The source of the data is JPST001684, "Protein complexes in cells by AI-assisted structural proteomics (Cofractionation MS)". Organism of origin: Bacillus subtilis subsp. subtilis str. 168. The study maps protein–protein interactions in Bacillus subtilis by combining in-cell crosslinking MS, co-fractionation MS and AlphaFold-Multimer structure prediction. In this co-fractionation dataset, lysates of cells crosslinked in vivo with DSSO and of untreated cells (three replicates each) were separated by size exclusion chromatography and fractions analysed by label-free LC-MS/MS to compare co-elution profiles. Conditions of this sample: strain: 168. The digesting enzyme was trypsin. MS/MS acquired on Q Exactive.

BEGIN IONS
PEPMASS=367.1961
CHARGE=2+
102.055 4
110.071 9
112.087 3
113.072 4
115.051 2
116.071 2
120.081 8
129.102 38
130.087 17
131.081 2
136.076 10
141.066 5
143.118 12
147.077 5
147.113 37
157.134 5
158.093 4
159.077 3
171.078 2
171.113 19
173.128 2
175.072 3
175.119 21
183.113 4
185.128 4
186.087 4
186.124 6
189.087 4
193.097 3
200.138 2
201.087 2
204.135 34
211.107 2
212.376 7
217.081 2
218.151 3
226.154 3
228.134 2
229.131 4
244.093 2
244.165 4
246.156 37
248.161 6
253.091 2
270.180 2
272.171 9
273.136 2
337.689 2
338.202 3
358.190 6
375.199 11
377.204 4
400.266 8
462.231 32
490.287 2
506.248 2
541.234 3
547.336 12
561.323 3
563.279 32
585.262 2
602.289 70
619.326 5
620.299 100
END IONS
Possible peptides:
#1 LGTSEAR 99%
Modifications: none; Elemental formula: C29H52N10O12; Calculated mass: 732.3766 Da; Protein match: DNA topoisomerase 4 subunit B (parE, Q59192); Neutral mass: 732.378 Da; Residues whose order the peaks leave open: none
Fragment ions: 620.30 is y6 | 602.29 is y6-H2O | 246.16 is y2 | 563.28 is y5 | 462.23 is y4 | 175.12 is y1 | 171.11 is b2 | 143.12 is a2 | 375.20 is y3 | 358.19 is precursor-H2O++ | 141.07 is internal-GT-H2O | 158.09 is y1-NH3 | 102.06 is E immonium | 229.13 is y2-NH3 | 244.17 is a3 | 189.09 is internal-TS | 112.09 is R-NH3 immonium | 159.08 is internal-GT | 201.09 is internal-EA | 273.14 is y5-H2O++ | 131.08 is internal-GT-CO | 171.08 is internal-TS-H2O | 217.08 is internal-SE